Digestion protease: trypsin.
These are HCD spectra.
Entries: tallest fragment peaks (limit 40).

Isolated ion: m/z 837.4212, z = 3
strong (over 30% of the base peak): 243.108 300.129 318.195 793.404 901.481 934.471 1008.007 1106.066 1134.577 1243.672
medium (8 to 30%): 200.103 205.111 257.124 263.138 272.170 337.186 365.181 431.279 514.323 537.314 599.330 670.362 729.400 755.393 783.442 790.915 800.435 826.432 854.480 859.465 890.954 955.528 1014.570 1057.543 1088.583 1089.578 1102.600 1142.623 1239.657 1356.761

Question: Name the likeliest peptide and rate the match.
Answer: [+43.0058]-AQGPVFSEAAAAQHFTALAQAQPR (0.99)

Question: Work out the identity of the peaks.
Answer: 200.103 int AQ, 243.108 b2, 272.170 y2, 300.129 b3, 599.330 y5, 670.362 y6, 755.393 y14^2, 783.442 y7, 790.915 y15^2, 826.432 y16^2, 854.480 y8, 890.954 y17^2, 934.471 y18^2, 955.528 y9, 1008.007 y19^2, 1057.543 y20^2, 1102.600 y10, 1106.066 y21^2, 1134.577 y22^2, 1239.657 y11

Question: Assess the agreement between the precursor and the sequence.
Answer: Against the calculated m/z of 837.4227, the error is -1.8 ppm.

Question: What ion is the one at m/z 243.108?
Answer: The identity of the m/z 243.108 peak is b2: the first 2 residues (AQ), charge 1+.